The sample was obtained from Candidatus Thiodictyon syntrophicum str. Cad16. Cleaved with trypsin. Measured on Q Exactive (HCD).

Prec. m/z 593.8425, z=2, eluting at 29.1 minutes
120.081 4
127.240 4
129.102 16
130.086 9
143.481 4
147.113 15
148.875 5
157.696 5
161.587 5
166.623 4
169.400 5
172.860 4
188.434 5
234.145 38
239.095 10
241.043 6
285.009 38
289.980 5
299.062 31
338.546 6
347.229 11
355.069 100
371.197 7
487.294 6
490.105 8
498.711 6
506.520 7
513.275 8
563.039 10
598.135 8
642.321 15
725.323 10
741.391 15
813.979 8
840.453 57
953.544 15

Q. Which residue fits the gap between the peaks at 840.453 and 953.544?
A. Measured gap 113.091 versus residue mass 113.084: a match to leucine or isoleucine (L/I).

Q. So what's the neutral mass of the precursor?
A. 1185.670 Da, calculated as (m/z − 1.00728) × 2.

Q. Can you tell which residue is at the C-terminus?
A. The residue is lysine (K).

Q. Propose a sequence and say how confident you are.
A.
* RLGADEVVISK | confident, 99%

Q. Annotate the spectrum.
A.
m/z 147.113: y(1)
m/z 234.145: y(2)
m/z 347.229: y(3)
m/z 513.275: b(5)
m/z 642.321: b(6)
m/z 741.391: b(7)
m/z 371.197: b(7)(2+)
m/z 840.453: b(8)
m/z 953.544: b(9)
m/z 129.102: y(1)-18
m/z 130.086: y(1)-17

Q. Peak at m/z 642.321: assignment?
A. m/z 642.321 is b(6): the first 6 residues (RLGADE), charge 1+.

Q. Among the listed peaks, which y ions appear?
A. y1, y2 and y3.